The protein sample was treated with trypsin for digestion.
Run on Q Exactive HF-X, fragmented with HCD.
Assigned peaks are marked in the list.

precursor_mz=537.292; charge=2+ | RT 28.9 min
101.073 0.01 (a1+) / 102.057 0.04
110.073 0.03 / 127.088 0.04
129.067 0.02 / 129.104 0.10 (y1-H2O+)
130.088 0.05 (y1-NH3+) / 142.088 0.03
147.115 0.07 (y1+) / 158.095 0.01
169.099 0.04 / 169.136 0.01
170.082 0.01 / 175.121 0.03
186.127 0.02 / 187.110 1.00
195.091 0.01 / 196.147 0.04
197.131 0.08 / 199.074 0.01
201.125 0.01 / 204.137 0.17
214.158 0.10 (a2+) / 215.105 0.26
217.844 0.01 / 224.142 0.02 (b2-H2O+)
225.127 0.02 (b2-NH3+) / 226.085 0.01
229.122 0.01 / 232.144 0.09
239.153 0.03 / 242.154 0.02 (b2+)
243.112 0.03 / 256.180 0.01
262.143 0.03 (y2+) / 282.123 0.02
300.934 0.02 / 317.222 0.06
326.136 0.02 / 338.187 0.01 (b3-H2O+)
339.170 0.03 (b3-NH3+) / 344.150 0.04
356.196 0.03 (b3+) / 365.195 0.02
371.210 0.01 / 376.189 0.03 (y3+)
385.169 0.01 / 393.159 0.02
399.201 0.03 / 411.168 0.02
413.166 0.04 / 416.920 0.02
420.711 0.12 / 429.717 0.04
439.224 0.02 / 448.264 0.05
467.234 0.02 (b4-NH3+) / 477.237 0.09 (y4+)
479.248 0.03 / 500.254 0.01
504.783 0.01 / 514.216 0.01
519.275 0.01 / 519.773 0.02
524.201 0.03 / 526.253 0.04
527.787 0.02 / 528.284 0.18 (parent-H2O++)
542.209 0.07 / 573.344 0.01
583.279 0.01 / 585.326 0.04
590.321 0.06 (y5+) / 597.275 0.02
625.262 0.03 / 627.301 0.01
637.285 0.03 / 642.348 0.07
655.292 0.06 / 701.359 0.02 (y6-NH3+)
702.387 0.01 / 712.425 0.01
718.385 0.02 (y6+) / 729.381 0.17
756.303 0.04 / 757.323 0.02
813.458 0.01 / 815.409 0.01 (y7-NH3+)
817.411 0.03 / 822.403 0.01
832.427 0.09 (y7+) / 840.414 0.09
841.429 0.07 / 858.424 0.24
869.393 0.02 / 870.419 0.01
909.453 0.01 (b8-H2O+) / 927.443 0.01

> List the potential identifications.
QINQLTNDK
Match probability: 99%
Another precursor seems to contribute: DVESGHMIGK, 2+, precursor 536.77. Ions: y2+ at 204.137 | b2+ at 215.105 | y3+ at 317.222 | b3+ at 344.150 | y4+ at 448.264 | y5+ at 585.326 | b6+ at 625.262 | y6+ at 642.348 | y7+ at 729.381 | b7+ at 756.303 | y8+ at 858.424 | b8+ at 869.393